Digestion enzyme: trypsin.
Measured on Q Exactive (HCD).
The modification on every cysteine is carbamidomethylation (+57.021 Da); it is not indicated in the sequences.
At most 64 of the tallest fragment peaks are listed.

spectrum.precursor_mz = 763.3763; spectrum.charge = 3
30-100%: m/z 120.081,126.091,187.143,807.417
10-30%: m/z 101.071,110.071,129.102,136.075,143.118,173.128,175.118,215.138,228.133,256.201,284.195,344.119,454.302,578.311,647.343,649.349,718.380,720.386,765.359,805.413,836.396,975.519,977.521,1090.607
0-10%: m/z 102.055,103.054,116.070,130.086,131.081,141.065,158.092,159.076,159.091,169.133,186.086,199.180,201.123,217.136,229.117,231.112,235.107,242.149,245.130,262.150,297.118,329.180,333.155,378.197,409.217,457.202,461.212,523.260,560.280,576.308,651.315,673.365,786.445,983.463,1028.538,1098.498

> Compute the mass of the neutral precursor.
With 1.00728 as the proton mass, (m/z − 1.00728) × 3 = 2287.107 Da.

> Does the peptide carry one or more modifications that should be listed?
No modifications to list.

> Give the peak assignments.
175.118 (y1 +R), 409.217 (y3 +AY), 523.260 (y4 +N), 651.315 (y5 +Q), 765.359 (y6 +N), 836.396 (y7 +A), 983.463 (y8 +F), 1098.498 (y9 +D), 333.155 (b3 +FGQ), 461.212 (b4 +Q), 560.280 (b5 +V), 673.365 (b6 +L), 786.445 (b7 +I), 158.092 (y1-NH3), 454.302 (QVLI internal), 101.071 (imm Q), 102.055 (imm E), 120.081 (imm F), 136.075 (imm Y)

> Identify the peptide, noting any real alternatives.
* FGQQVLIQFEDFANQNAYR: 99%